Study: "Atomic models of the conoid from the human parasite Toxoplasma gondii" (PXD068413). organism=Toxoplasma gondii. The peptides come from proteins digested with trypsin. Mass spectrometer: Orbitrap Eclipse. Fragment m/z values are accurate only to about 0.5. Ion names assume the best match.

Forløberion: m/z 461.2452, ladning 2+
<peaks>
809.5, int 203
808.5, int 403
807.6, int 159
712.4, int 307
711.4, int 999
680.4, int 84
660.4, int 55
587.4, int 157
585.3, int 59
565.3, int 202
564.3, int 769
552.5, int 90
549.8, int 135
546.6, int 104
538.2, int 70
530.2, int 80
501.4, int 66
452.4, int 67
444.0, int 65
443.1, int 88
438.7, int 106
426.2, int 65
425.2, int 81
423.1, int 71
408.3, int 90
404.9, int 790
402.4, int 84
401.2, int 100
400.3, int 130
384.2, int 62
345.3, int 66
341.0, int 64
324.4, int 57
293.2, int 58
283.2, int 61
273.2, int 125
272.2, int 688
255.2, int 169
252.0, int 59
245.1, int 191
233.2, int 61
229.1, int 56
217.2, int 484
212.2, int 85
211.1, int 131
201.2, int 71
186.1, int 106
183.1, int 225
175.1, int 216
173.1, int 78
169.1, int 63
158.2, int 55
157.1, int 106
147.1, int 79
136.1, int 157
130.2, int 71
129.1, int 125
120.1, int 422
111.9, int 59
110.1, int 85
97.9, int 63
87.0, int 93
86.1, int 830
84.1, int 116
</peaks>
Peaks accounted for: y(1) 175.1; y(2) 272.2; y(4) 564.3; y(5) 711.4; y(6) 808.5; y(6)++ 404.9; b(2) 211.1; y(1)-H2O 157.1; y(2)-NH3 255.2; y(3)-NH3 384.2; a(2) 183.1; parent-H2O++ 452.4; immonium F 120.1; immonium Y 136.1; y(4) iso1 565.3; y(5) iso1 712.4; y(6) iso1 809.5
Assignment: LPFYEPR
Confidence: high
Formula: C45H64N10O11
Theoretical neutral mass: 920.4756 Da
Precursor error: +0.3 ppm
Species: Toxoplasma gondii
Measured neutral mass: 920.476 Da
Order taken from the database: Y4-E5